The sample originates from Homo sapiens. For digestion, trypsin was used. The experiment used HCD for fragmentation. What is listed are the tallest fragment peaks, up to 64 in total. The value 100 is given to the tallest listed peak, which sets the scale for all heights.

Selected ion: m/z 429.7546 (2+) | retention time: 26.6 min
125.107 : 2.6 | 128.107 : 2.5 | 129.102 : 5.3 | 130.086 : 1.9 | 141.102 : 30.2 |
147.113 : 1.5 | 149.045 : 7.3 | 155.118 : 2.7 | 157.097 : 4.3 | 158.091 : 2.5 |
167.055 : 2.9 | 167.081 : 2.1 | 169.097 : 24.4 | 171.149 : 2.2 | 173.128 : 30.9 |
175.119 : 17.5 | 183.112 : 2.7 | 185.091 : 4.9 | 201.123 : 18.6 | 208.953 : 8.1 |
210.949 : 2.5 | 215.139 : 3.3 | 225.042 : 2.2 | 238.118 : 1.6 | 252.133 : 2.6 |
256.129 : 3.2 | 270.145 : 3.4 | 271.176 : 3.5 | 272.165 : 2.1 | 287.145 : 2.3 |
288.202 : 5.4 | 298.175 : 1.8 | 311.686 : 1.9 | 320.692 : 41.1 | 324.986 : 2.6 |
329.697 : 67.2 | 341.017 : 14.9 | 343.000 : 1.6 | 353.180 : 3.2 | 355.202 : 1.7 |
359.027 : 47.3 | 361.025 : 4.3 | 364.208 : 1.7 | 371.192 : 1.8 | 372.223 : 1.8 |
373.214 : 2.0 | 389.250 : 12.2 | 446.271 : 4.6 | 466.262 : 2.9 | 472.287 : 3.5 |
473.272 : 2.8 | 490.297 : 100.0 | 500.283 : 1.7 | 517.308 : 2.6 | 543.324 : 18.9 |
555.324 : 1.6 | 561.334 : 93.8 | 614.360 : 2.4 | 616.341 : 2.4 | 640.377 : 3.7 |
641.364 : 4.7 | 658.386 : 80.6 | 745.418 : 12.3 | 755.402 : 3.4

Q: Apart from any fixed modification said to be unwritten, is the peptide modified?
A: None.

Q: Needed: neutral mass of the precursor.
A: The calculation (m/z − 1.00728) × 2 returns 857.495 Da.

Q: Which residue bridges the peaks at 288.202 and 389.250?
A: The difference is 101.048, which corresponds to threonine (T), residue mass 101.048.

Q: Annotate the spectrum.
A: y1 +R 175.119; y2 +L 288.202; y3 +T 389.250; y4 +T 490.297; y5 +A 561.334; y6 +P 658.386; y6 2+ 329.697; y7 +S 745.418; y7 2+ 373.214; b2 +IS 201.123; b3 +P 298.175; y1-NH3 158.091; y2-NH3 271.176; y3-NH3 372.223; y4-H2O 472.287; y4-NH3 473.272; y5-H2O 543.324; y5-H2O 2+ 272.165; y6-H2O 640.377; y6-NH3 641.364; y6-H2O 2+ 320.692; y7-H2O 2+ 364.208; b2-H2O 183.112; a2 173.128; internal-PA-CO 141.102; internal-SP-CO 157.097; internal-SP-H2O 167.081; internal-PA 169.097; internal-SP 185.091; internal-TL 215.139; internal-SPA-H2O 238.118; internal-PAT-H2O 252.133; internal-SPA 256.129; internal-PAT 270.145; internal-PATT 371.192

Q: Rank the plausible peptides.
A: ISPATTLR
Certainty: 0.99